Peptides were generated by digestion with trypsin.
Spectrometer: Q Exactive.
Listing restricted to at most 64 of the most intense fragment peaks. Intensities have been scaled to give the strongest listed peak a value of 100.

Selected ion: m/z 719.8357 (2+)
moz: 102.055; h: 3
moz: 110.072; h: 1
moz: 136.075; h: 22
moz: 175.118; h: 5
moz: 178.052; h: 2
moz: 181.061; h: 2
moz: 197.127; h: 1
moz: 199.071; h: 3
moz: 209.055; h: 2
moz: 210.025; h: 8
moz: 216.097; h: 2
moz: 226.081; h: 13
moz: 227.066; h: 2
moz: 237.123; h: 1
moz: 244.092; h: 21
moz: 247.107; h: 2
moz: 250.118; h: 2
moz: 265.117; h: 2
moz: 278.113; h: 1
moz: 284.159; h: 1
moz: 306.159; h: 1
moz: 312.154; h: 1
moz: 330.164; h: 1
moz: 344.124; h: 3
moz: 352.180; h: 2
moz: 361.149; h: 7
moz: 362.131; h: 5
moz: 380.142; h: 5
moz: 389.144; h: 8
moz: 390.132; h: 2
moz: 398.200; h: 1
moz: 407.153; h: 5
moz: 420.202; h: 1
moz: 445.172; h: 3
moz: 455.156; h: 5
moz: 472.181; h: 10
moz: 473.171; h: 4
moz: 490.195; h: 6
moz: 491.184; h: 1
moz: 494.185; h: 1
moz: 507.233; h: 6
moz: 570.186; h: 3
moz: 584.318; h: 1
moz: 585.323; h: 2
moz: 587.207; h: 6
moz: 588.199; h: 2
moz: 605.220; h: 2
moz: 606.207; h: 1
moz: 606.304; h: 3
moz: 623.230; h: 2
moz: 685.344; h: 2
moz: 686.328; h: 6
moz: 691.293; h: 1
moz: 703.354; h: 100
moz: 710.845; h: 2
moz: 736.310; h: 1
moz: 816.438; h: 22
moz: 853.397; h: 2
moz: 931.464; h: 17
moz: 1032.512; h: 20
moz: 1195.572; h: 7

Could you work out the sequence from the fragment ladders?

Precursor record: m/z 719.8357 | charge 2+ | neutral mass 1437.657 Da.

y series (read from the C-terminus; start 19.018, water plus a proton):
y1 175.118: +156.100 = R
y2 306.159: +131.041 = M
y3 420.202: +114.043 = N
y4 507.233: +87.031 = S
y5 606.304: +99.071 = V
y6 703.354: +97.050 = P
y7 816.438: +113.084 = L/I
y8 931.464: +115.026 = D
y9 1032.512: +101.048 = T
y10 1195.572: +163.060 = Y
Last y -> MH+ (whole peptide): 243.09 = tentatively D + Q, or E + N, or G + W, order unknown

b series, N-terminal residue first, counted from a proton (1.007):
b2 244.092: +243.085 = tentatively D + Q, or E + N, or G + W, order unknown
b3 407.153: +163.061 = Y
b5 623.230: +216.077 = tentatively D + T, or E + S, order unknown
b6 736.310: +113.080 = L/I

From these steps alone: <gap 243.085>YTDLPVSNMR. Mass does not tell L from I, so L stands for either.

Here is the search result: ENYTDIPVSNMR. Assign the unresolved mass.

Gap 243.085 -> EN (243.086)
Total: 1437.656 Da calculated, 1437.657 Da from the precursor.

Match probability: 0.99
Peak labels: 102.055 is a1, 136.075 is Imm-Y, 175.118 is y1, 197.127 is internal PV, 216.097 is a2, 226.081 is b2-H2O, 227.066 is b2-NH3, 237.123 is internal YT-CO, 244.092 is b2, 247.107 is internal YT-H2O, 250.118 is internal NY-CO, 265.117 is internal YT, 278.113 is internal NY, 284.159 is internal PVS, 306.159 is y2, 312.154 is internal TDI-H2O, 330.164 is internal TDI, 352.180 is y6 2+, 362.131 is internal YTD-H2O, 380.142 is internal YTD, 389.144 is b3-H2O, 390.132 is b3-NH3, 398.200 is internal PVSN, 407.153 is b3, 420.202 is y3, 490.195 is b4-H2O, 494.185 is internal NYTD, 507.233 is y4, 605.220 is b5-H2O, 606.207 is b5-NH3, 606.304 is y5, 623.230 is b5, 685.344 is y6-H2O, 686.328 is y6-NH3, 703.354 is y6, 736.310 is b6, 816.438 is y7, 931.464 is y8, 1032.512 is y9, 1195.572 is y10